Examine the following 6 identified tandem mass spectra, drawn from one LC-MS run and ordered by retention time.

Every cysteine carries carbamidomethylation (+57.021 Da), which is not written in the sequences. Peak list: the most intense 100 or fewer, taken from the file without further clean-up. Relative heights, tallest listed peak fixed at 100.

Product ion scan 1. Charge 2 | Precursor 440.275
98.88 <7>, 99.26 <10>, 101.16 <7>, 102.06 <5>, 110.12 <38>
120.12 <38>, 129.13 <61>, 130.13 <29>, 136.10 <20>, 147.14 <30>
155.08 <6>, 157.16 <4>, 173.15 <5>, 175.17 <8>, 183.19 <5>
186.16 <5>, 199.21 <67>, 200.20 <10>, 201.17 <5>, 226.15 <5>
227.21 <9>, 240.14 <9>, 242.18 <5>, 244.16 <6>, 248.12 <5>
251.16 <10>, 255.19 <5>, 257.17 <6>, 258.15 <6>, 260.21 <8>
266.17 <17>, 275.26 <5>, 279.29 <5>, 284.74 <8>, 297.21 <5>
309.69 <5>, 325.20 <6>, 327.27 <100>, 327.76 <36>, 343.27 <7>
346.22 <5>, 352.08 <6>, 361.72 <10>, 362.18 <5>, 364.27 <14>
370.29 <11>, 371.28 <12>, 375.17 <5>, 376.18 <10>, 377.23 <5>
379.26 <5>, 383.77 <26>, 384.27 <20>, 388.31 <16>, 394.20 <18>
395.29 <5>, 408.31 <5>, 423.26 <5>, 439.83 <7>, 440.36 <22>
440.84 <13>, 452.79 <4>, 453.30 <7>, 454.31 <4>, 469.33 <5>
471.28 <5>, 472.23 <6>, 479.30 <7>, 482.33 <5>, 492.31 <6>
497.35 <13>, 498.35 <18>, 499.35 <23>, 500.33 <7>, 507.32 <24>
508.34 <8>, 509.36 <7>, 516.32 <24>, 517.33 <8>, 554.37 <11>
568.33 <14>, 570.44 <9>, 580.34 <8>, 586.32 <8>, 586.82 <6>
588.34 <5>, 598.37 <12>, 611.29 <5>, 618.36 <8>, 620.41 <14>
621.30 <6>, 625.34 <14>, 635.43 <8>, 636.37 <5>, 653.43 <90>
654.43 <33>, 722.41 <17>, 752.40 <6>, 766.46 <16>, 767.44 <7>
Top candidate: IIHQQLK
Estimated confidence: near certain, 99%
Formula: C40H70N12O10
Calculated monoisotopic mass: 878.5338 Da
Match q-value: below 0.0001
Protein: Bifunctional thiamine biosynthesis protein ThiDN (Nmar_0542, A9A225)
Location: 86-92
Organism: Nitrosopumilus maritimus
What each peak is: y1 at 147.14, y2 at 260.21, y3 at 388.31, y4 at 516.32, y5 at 653.43, y5^2 at 327.27, y6 at 766.46, y6^2 at 383.77, b2 at 227.21, b3 at 364.27, b4 at 492.31, b5 at 620.41, y1-H2O at 129.13, y2-H2O at 242.18, y3-H2O at 370.29, y3-NH3 at 371.28, y4-NH3 at 499.35, b3-H2O at 346.22, a2 at 199.21, H immonium at 110.12, y4-NH3 13C at 500.33, y4 13C at 517.33, b5 13C at 621.30, y5 13C at 654.43, y6 13C at 767.44

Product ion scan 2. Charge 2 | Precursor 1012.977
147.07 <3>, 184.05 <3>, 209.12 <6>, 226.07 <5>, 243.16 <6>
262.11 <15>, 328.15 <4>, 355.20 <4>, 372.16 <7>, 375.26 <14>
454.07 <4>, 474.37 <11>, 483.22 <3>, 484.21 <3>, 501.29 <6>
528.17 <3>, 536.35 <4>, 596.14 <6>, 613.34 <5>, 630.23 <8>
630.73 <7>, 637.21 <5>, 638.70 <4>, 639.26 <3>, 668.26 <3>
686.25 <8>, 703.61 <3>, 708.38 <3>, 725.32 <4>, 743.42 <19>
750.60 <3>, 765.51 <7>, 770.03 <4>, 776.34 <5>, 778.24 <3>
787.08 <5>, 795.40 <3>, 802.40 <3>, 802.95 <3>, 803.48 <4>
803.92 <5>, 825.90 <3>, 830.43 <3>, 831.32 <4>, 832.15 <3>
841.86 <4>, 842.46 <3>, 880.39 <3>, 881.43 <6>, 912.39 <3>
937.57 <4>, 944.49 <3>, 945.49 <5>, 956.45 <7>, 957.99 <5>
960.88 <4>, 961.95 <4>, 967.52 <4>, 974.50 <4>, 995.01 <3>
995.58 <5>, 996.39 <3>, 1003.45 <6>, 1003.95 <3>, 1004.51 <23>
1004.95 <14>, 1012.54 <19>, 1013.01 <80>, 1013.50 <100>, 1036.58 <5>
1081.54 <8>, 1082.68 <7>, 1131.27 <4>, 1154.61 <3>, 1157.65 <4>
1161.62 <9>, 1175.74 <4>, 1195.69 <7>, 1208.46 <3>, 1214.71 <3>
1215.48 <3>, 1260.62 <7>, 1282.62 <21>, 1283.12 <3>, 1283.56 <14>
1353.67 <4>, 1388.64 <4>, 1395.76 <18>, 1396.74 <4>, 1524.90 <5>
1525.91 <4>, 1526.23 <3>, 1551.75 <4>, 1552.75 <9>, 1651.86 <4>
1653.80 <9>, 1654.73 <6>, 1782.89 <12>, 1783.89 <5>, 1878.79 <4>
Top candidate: NKEEELSNNSDQYVLDK
Estimated confidence: near certain, 99%
Formula: C84H133N23O35
Calculated monoisotopic mass: 2023.9334 Da
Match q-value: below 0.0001
Protein: Uncharacterized protein (Nmar_0849, A9A1B0)
Location: 138-154
Organism: Nitrosopumilus maritimus
What each peak is: y1 at 147.07, y2 at 262.11, y3 at 375.26, y4 at 474.37, y6 at 765.51, y7 at 880.39, y8 at 967.52, y9 at 1081.54, y10 at 1195.69, y11 at 1282.62, y12 at 1395.76, y13 at 1524.90, y14 at 1653.80, y15 at 1782.89, y16^2 at 956.45, b2 at 243.16, b3 at 372.16, b4 at 501.29, b5 at 630.23, b6 at 743.42, b7 at 830.43, b8 at 944.49, b11 at 1260.62, b11^2 at 630.73, b12 at 1388.64, b13 at 1551.75, b13^2 at 776.34, b14^2 at 825.90, b16 at 1878.79, b2-NH3 at 226.07, b3-NH3 at 355.20, b4-H2O at 483.22, b5-NH3 at 613.34, b6-H2O at 725.32, a7 at 802.40, parent-H2O^2 at 1003.95, parent-NH3^2 at 1004.95, y12 13C at 1396.74, y13 13C at 1525.91, y14 13C at 1654.73, y15 13C at 1783.89

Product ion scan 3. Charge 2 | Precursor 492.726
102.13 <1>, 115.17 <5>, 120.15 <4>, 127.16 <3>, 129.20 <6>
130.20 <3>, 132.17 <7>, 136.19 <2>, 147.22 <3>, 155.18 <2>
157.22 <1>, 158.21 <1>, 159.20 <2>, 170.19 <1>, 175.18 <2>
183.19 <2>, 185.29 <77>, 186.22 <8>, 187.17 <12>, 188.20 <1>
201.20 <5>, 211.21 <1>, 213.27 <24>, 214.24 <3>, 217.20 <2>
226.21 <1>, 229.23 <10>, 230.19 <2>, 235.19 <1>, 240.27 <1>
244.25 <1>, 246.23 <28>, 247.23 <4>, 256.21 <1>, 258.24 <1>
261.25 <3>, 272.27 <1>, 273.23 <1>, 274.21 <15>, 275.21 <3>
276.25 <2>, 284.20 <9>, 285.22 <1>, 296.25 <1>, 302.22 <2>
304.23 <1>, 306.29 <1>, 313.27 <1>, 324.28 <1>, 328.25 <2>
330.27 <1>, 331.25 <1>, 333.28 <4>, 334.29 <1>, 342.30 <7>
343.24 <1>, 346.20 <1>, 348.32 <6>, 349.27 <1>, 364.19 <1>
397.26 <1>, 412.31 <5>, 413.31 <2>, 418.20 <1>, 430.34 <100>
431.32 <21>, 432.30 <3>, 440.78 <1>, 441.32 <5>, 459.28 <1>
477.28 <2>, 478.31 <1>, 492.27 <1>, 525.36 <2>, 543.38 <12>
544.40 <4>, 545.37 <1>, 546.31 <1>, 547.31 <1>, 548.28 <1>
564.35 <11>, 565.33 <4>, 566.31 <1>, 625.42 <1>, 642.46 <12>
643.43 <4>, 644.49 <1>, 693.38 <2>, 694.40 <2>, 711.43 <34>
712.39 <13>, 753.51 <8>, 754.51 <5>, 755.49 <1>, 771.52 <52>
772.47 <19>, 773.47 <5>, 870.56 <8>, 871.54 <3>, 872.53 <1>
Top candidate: SWFSESNK
Estimated confidence: very likely, 90%
Formula: C44H61N11O15
Calculated monoisotopic mass: 983.4349 Da
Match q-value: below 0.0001
Protein: Antibiotic biosynthesis monooxygenase (Nmar_1116, A9A4N4)
Location: 20-27
Organism: Nitrosopumilus maritimus
What each peak is: y1 at 147.22, y2 at 261.25, y3 at 348.32, y4 at 477.28, y5 at 564.35, y6 at 711.43, b2 at 274.21, y1-H2O at 129.20, y6-H2O at 693.38, a2 at 246.23, F immonium at 120.15, y5 13C at 565.33, y6 13C at 712.39

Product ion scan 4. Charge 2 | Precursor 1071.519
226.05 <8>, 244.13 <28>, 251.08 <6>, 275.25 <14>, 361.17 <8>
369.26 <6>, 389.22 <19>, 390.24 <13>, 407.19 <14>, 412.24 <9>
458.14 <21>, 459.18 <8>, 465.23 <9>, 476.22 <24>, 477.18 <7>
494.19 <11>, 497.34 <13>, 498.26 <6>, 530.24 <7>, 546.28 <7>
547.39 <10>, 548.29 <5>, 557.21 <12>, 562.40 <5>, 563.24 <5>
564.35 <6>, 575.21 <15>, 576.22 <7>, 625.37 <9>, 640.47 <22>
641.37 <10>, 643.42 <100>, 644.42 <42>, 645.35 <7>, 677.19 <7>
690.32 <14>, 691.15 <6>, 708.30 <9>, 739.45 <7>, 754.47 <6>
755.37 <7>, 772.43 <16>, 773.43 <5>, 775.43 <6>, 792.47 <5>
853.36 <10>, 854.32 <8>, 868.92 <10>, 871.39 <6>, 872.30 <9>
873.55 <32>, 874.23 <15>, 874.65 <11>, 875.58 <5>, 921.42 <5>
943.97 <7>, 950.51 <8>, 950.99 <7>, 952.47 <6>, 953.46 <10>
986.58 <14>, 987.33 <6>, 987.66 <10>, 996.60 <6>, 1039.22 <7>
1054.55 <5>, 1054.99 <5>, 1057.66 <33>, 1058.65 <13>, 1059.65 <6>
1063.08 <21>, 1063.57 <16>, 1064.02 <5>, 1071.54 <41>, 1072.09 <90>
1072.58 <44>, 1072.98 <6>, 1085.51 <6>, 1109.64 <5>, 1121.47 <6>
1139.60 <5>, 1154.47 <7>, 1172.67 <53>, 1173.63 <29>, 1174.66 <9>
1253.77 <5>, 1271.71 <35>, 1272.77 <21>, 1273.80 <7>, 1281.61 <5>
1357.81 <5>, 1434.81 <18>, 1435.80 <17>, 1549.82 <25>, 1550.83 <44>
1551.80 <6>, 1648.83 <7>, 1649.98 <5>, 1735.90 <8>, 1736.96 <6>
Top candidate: ENYSVDYVDAITEPGVDKK
Estimated confidence: near certain, 99%
Formula: C94H144N22O35
Calculated monoisotopic mass: 2141.0164 Da
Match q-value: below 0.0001
Protein: Uncharacterized protein (Nmar_0571, A9A254)
Location: 27-45
Organism: Nitrosopumilus maritimus
What each peak is: y2 at 275.25, y5 at 546.28, y6 at 643.42, y7 at 772.43, y8 at 873.55, y9 at 986.58, y10 at 1057.66, y11 at 1172.67, y12 at 1271.71, y13 at 1434.81, y14 at 1549.82, y14^2 at 775.43, y15 at 1648.83, b2 at 244.13, b3 at 407.19, b4 at 494.19, b6 at 708.30, b7 at 871.39, b9 at 1085.51, y6-H2O at 625.37, y7-H2O at 754.47, y7-NH3 at 755.37, y12-H2O at 1253.77, b2-H2O at 226.05, b3-H2O at 389.22, b4-H2O at 476.22, b5-H2O at 575.21, b6-H2O at 690.32, b7-H2O at 853.36, b8-H2O at 952.47, b8-NH3 at 953.46, b10-NH3 at 1139.60, y6 13C at 644.42, b6-H2O 13C at 691.15, y7 13C at 773.43, y10 13C at 1058.65, y11 13C at 1173.63, y12 13C at 1272.77, y13 13C at 1435.80, y15 13C at 1649.98

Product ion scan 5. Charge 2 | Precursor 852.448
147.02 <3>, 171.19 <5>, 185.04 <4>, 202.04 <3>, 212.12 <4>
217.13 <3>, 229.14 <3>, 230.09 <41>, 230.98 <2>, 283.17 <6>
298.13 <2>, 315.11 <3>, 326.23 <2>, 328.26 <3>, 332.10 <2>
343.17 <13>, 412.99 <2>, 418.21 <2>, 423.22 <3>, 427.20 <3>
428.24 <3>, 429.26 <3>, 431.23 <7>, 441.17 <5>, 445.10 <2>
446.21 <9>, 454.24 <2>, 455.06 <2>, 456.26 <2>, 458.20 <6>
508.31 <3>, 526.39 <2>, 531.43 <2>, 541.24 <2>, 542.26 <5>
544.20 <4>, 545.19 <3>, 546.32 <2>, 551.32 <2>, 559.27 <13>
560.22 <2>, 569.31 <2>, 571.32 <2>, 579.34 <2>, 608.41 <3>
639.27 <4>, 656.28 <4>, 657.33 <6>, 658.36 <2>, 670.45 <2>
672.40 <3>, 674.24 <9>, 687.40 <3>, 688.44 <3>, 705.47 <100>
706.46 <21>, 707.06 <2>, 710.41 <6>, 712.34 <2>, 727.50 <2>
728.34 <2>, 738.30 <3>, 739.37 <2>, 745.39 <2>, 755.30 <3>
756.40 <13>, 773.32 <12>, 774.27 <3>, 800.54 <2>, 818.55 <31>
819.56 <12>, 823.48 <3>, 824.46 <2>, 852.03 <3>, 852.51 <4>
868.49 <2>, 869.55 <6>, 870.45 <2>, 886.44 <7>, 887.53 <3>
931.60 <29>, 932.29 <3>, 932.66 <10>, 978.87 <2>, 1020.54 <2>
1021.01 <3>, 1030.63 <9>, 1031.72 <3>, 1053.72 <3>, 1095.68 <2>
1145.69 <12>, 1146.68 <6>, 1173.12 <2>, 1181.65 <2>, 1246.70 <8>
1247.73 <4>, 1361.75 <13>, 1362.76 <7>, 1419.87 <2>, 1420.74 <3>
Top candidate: DNIDTDVIIPGQYLK
Estimated confidence: near certain, 99%
Formula: C76H122N18O26
Calculated monoisotopic mass: 1702.8778 Da
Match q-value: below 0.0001
Protein: 3-isopropylmalate dehydratase, small subunit (Nmar_0421, A9A5B8)
Location: 11-25
Organism: Nitrosopumilus maritimus
What each peak is: y3 at 423.22, y4 at 551.32, y5 at 608.41, y6 at 705.47, y7 at 818.55, y8 at 931.60, y9 at 1030.63, y10 at 1145.69, y11 at 1246.70, y12 at 1361.75, b2 at 230.09, b3 at 343.17, b4 at 458.20, b5 at 559.27, b6 at 674.24, b7 at 773.32, b8 at 886.44, y6-H2O at 687.40, b2-H2O at 212.12, b3-NH3 at 326.23, b4-NH3 at 441.17, b5-H2O at 541.24, b5-NH3 at 542.26, b6-H2O at 656.28, b6-NH3 at 657.33, b7-H2O at 755.30, b7-NH3 at 756.40, b8-H2O at 868.49, a2 at 202.04, a3 at 315.11, a7 at 745.39, b5 13C at 560.22, b6-NH3 13C at 658.36, y6 13C at 706.46, b7 13C at 774.27, y7 13C at 819.56, b8 13C at 887.53, y9 13C at 1031.72, y10 13C at 1146.68, y11 13C at 1247.73, y12 13C at 1362.76

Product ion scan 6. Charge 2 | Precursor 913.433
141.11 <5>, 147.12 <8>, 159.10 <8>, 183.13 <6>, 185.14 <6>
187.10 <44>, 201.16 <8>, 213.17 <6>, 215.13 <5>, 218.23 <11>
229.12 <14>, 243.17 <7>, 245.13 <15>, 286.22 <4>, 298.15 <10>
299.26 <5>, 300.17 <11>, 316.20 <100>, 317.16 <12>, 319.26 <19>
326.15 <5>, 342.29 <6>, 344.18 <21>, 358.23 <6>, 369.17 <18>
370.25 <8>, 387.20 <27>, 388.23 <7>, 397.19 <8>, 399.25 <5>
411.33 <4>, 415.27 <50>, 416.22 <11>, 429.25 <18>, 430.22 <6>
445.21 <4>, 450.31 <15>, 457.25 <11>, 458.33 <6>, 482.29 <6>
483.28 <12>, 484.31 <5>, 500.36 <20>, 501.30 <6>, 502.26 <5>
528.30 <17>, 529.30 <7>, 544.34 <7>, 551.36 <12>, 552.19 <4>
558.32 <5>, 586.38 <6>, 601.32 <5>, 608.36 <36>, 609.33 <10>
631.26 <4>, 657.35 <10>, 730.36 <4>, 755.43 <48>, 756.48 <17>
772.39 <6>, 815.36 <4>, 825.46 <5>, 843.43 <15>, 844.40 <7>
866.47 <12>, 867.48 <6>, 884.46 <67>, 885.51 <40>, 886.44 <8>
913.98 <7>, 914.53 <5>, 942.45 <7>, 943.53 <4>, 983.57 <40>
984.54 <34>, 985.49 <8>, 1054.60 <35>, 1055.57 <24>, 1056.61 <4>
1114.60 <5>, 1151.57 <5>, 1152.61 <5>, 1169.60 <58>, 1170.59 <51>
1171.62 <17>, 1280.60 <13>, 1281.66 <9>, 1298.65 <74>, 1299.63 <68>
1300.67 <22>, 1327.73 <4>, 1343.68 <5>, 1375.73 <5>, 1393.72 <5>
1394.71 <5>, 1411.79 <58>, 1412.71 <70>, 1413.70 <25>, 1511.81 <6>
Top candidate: ADEVLEDAVEFGTMTAK
Estimated confidence: near certain, 99%
Formula: C78H124N18O30S
Calculated monoisotopic mass: 1824.8451 Da
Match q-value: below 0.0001
Protein: SHOCT domain-containing protein (Nmar_1021, A9A3I5)
Location: 28-44
Organism: Nitrosopumilus maritimus
What each peak is: y1 at 147.12, y2 at 218.23, y3 at 319.26, y4 at 450.31, y5 at 551.36, y6 at 608.36, y7 at 755.43, y8 at 884.46, y9 at 983.57, y10 at 1054.60, y11 at 1169.60, y12 at 1298.65, y13 at 1411.79, b2 at 187.10, b3 at 316.20, b4 at 415.27, b5 at 528.30, b6 at 657.35, b7 at 772.39, b8 at 843.43, b9 at 942.45, y2-NH3 at 201.16, y8-H2O at 866.47, y9-H2O^2 at 483.28, y11-H2O at 1151.57, y12-H2O at 1280.60, y13-H2O at 1393.72, b3-H2O at 298.15, b4-H2O at 397.19, b8-H2O at 825.46, a2 at 159.10, a4 at 387.20, a5 at 500.36, b4 13C at 416.22, b5 13C at 529.30, y5 13C at 552.19, y6 13C at 609.33, y7 13C at 756.48, b8 13C at 844.40, y8 13C at 885.51, b9 13C at 943.53, y10 13C at 1055.57, y11 13C at 1170.59, y12 13C at 1299.63

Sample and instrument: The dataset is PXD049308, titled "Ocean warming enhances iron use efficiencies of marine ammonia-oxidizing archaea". The sample originates from Nitrosopumilus maritimus SCM1. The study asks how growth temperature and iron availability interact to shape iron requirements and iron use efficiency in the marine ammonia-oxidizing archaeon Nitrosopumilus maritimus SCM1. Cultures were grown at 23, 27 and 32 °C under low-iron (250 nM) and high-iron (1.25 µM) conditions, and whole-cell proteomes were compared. Experimental condition: strain: SCM1; material: whole cells; medium: trace metal clean medium with 1 mM ammonia. Cleavage enzyme: trypsin. The instrument was Orbitrap Fusion. Fragments were measured at unit resolution, so match them within 0.5 m/z.